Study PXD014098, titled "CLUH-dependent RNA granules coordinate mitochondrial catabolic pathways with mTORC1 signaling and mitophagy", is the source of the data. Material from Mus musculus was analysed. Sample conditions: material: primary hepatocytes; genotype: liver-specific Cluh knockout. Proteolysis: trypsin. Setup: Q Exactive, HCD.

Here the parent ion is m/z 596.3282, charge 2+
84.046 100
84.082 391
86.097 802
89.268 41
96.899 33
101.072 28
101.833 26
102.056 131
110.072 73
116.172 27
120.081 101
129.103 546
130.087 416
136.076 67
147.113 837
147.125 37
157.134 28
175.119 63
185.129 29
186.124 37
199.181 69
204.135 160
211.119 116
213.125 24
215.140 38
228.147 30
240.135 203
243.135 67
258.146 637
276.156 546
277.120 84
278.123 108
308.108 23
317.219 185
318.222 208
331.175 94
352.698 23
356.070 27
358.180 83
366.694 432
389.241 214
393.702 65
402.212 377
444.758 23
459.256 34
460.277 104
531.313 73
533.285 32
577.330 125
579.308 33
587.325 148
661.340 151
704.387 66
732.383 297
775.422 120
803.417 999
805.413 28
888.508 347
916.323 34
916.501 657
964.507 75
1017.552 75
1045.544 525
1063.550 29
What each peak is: [(803.417, "b8"), (147.113, "y1"), (86.097, "immonium L/I"), (916.501, "b9"), (258.146, "y2-H2O"), (129.103, "y1-H2O"), (276.156, "y2"), (1045.544, "b10"), (366.694, "b7++"), (130.087, "y1-NH3"), (84.082, "immonium K-NH3"), (402.212, "b8++"), (888.508, "a9"), (732.383, "b7"), (389.241, "y3"), (661.340, "b6"), (587.325, "p-H2O++"), (102.056, "immonium E"), (775.422, "a8"), (211.119, "b2-NH3"), (460.277, "y4"), (120.081, "immonium F"), (84.046, "immonium E-H2O"), (331.175, "b6++"), (358.180, "b7-NH3++"), (1017.552, "a10"), (964.507, "y9"), (531.313, "y5"), (243.135, "internal IE"), (704.387, "a7"), (393.702, "b8-NH3++"), (215.140, "internal IE-CO"), (533.285, "b5"), (228.147, "b2"), (185.129, "internal AI"), (101.072, "immonium Q"), (157.134, "internal AI-CO")]
Assignment: ARSFAQAAIEK
Match confidence: 0.99
Calculated mass: 1190.6408 Da
Precursor error: +0.9 ppm
Matched intensity: 84%
Bonds covered: 7 of 10
From protein: Isoleucine--tRNA ligase, mitochondrial (Iars2, Q8BIJ6)
Position in protein: 184-194
Protein's organism: Mus musculus